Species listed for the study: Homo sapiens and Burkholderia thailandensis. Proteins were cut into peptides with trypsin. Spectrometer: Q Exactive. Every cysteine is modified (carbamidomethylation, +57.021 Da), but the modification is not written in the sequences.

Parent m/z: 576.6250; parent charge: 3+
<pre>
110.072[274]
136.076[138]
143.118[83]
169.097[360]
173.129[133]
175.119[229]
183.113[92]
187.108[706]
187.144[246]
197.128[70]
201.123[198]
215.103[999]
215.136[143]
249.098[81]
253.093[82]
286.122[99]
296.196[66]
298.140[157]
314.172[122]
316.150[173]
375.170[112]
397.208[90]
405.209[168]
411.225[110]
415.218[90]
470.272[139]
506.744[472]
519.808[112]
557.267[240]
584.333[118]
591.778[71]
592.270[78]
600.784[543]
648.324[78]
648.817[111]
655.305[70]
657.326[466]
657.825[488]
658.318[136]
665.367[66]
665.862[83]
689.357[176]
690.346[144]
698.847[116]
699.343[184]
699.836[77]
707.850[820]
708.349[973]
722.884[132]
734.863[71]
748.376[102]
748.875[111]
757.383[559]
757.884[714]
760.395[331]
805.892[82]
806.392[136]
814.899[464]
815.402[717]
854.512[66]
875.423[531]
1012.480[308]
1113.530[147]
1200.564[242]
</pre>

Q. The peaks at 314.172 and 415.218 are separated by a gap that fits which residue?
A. The interval measures 101.046 and matches threonine (T), residue mass 101.048.

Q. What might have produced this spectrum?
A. {"VDVTLSTHDANGLTER": "very strong"}

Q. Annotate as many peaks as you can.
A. 175.119: y1 | 405.209: y3 | 689.357: y6 | 760.395: y7 | 875.423: y8 | 1012.480: y9 | 506.744: y9++ | 1113.530: y10 | 557.267: y10++ | 1200.564: y11 | 600.784: y11++ | 657.326: y12++ | 707.850: y13++ | 757.383: y14++ | 814.899: y15++ | 215.103: b2 | 314.172: b3 | 415.218: b4 | 591.778: y11-H2O++ | 592.270: y11-NH3++ | 648.324: y12-H2O++ | 648.817: y12-NH3++ | 698.847: y13-H2O++ | 699.343: y13-NH3++ | 748.376: y14-H2O++ | 748.875: y14-NH3++ | 805.892: y15-H2O++ | 806.392: y15-NH3++ | 397.208: b4-H2O | 187.108: a2 | 173.129: VT-CO internal | 183.113: VT-H2O internal | 201.123: VT internal | 253.093: HD internal | 298.140: DVT-H2O internal | 316.150: DVT internal | 110.072: Imm-H | 657.825: y12++ isotope | 708.349: y13++ isotope | 757.884: y14++ isotope | 815.402: y15++ isotope

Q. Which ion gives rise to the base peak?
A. The ion b2 accounts for m/z 215.103: the first 2 residues (VD), charge 1+.

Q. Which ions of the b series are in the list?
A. b2, b3 and b4.

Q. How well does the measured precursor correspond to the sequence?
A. The theoretical m/z is 576.6235, which gives an error of +2.6 ppm.